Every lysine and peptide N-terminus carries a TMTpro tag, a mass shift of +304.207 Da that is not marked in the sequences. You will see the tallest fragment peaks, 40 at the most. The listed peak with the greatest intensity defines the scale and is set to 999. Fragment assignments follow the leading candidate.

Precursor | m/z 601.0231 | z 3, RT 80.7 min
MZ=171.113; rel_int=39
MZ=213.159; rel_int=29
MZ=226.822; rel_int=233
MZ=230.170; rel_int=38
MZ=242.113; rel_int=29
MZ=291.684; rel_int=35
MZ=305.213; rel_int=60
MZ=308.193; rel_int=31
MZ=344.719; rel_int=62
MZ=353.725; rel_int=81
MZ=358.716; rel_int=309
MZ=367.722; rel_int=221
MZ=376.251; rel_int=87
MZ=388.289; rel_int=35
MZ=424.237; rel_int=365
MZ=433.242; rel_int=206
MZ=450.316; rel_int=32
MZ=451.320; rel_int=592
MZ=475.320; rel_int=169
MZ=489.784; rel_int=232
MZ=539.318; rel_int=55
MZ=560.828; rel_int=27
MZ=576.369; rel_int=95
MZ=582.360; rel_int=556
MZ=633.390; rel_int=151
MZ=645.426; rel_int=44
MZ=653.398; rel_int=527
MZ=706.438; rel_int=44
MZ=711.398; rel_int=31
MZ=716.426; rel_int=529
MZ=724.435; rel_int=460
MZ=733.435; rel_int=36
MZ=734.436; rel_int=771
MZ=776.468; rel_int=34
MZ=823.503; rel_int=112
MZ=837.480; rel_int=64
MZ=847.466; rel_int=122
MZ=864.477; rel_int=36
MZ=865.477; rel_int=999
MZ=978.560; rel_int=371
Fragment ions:
m/z 451.32: y(1) +K
m/z 582.36: y(2) +M
m/z 291.68: y(2)++
m/z 653.40: y(3) +A
m/z 724.44: y(4) +A
m/z 823.50: y(5) +V
m/z 376.25: b(1) +A
m/z 475.32: b(2) +V
m/z 576.37: b(3) +T
m/z 633.39: b(4) +G
m/z 734.44: b(5) +T
m/z 865.48: b(6) +M
m/z 978.56: b(7) +L
m/z 716.43: b(5)-H2O
m/z 847.47: b(6)-H2O
m/z 706.44: a(5)
m/z 837.48: a(6)
m/z 171.11: internal-VA
m/z 213.16: internal-LV
m/z 305.21: whole tag
Candidate sequences:
- AVTGTMLVAAMK (99%)
Formula: C67[13C]14H143N15[15N]4O21S2
Theoretical neutral mass: 1800.0498 Da
Precursor error: -1.3 ppm
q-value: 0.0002
Residues the ladder does not order: none

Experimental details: Enzyme used for proteolysis: trypsin. Spectrometer: Orbitrap Fusion Lumos.